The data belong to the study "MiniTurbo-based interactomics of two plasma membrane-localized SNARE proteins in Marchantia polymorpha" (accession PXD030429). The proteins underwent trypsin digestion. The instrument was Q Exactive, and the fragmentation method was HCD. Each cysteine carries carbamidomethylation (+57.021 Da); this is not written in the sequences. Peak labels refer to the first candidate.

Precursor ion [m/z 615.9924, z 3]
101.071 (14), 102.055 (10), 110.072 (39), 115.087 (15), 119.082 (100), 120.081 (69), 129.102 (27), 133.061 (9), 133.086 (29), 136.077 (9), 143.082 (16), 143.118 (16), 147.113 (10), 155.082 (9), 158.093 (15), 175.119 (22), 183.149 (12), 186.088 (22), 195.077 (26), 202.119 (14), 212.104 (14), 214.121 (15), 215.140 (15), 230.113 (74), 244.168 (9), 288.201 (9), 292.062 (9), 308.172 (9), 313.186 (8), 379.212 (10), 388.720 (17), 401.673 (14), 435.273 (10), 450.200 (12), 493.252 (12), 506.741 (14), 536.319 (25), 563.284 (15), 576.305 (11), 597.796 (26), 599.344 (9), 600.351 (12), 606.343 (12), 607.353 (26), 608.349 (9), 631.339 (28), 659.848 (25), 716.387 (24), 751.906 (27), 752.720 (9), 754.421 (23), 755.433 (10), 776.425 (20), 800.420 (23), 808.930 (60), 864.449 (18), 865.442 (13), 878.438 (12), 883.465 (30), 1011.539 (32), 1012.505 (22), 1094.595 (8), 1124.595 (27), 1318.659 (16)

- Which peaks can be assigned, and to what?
  - 175.119: y1+ +R
- 288.201: y2+ +L
- 435.273: y3+ +F
- 536.319: y4+ +T
- 607.353: y5+ +A
- 754.421: y6+ +F
- 883.465: y7+ +E
- 1011.539: y8+ +Q
- 1124.595: y9+ +L
- 631.339: y10++ +H
- 659.848: y11++ +G
- 716.387: y12++ +L
- 751.906: y13++ +A
- 808.930: y14++ +N
- 230.113: b2+ +TQ
- 158.093: y1-NH3+
- 865.442: y7-H2O+
- 800.420: y14-NH3++
- 864.449: y15-NH3++
- 212.104: b2-H2O+
- 202.119: a2+
- 186.088: NA internal
- 308.172: LGH internal
- 101.071: imm Q
- 102.055: imm E
- 110.072: imm H
- 120.081: imm F

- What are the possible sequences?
  TQNALGHLQEFATFLR [very high, 99%]

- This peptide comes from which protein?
  Arogenate dehydratase (Mp_3g23090, A0AAF6B3U7), residues 357 to 372.